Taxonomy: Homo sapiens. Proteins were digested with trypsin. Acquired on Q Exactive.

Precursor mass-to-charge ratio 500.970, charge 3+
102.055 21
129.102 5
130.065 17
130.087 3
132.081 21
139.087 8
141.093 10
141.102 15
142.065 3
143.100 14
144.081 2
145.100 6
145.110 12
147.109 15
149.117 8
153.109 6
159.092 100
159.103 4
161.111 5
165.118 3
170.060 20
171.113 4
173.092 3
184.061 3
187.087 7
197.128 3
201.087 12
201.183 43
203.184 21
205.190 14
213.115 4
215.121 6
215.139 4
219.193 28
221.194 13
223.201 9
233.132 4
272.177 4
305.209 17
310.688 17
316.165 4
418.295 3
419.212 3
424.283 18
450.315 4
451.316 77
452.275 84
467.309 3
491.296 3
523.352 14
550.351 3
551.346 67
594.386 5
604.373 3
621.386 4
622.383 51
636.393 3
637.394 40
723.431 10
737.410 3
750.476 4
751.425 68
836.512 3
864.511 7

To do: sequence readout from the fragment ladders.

Precursor at m/z 500.970 and 3+, hence neutral mass 1499.888 Da.

Reading the y ions from the C-terminus, with water plus a proton (19.018) as the start:
y1 451.316: +432.298 = K(+304.21)
y2 637.394: +186.078 = W
y3 750.476: +113.082 = L/I
From the final y ion to the whole peptide (MH+): 750.42 = an unassigned stretch

From a start of one proton (1.007), the b ions read from the N-terminal end:
b1 452.275: +451.268 = F with the terminal +304.21
b2 551.346: +99.071 = V
b3 622.383: +71.037 = A
b4 751.425: +129.042 = E
b5 864.511: +113.086 = L/I
From the last b ion up to MH+ less water: 618.37 = a gap, perhaps K(+304.21) + W

Matched to (itraq8)-FVAELWK(itraq8), 1499.896 Da calc. Caveat: nothing in these steps tells L from I.

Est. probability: 0.99
Fragment annotation:
immonium E 102.06
immonium W 159.09
internal VA 171.11
internal AE-CO 173.09
internal AE 201.09
cleaved tag 305.21
y2-NH3++ 310.69
a1 424.28
y1 451.32
b1 452.28
a2 523.35
b2 551.35
a3 594.39
b3-H2O 604.37
b3 622.38
y2 637.39
a4 723.43
y3 750.48
b4 751.43
a5 836.51
b5 864.51